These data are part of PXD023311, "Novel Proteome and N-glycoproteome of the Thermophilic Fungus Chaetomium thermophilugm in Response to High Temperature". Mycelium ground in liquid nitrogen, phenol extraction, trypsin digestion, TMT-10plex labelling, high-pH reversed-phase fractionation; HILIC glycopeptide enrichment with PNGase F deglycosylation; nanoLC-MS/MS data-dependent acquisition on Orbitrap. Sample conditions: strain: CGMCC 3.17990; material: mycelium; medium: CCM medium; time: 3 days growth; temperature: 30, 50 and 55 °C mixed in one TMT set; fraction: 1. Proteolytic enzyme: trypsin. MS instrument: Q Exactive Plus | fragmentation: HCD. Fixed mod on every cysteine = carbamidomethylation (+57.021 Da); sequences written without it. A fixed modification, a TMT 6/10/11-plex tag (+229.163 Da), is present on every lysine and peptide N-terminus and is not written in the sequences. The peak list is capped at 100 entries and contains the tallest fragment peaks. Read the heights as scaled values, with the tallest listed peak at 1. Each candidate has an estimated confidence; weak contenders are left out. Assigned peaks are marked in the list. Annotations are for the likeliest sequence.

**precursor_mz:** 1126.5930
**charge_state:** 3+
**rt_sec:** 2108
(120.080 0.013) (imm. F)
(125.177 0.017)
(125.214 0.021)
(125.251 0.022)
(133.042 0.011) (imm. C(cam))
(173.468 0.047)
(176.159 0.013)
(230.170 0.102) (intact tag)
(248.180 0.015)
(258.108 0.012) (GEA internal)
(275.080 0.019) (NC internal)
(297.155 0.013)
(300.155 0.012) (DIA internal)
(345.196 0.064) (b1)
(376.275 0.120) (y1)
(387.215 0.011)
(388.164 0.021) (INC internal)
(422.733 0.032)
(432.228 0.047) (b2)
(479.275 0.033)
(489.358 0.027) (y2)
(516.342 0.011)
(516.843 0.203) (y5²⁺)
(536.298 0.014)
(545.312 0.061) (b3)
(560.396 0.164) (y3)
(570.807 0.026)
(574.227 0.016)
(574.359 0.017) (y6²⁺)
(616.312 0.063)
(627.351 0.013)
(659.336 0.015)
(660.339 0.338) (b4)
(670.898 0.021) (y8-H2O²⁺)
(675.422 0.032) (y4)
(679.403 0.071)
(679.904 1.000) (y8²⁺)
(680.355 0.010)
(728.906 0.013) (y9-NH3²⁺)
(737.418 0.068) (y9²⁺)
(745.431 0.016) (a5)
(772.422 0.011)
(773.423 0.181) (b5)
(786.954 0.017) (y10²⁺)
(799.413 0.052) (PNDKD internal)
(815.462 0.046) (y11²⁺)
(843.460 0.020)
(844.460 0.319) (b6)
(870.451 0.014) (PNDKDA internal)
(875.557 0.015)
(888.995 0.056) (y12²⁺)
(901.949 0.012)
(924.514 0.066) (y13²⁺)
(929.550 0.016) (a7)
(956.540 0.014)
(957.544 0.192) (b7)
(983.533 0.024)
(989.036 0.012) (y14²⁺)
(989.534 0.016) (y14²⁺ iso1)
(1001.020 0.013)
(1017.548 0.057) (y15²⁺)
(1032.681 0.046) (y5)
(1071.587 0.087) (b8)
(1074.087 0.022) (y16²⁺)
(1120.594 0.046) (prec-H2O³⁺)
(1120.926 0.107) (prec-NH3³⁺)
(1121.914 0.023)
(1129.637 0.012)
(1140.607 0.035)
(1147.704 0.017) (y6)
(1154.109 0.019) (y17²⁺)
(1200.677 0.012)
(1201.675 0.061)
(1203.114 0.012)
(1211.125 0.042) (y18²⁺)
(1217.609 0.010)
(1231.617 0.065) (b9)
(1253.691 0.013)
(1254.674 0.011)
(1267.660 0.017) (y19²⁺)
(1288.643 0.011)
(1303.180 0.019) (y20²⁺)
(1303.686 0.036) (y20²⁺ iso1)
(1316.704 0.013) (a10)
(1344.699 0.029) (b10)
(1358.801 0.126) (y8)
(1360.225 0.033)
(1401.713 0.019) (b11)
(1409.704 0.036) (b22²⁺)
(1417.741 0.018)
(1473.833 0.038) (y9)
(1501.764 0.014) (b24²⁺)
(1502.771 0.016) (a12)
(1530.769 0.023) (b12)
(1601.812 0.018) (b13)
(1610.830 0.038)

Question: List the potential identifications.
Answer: DSIDIAINCIGEAFGVDPNDKDAIK (prob. 99%)

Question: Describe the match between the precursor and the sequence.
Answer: Against the calculated m/z of 1126.6004, the error is -6.5 ppm.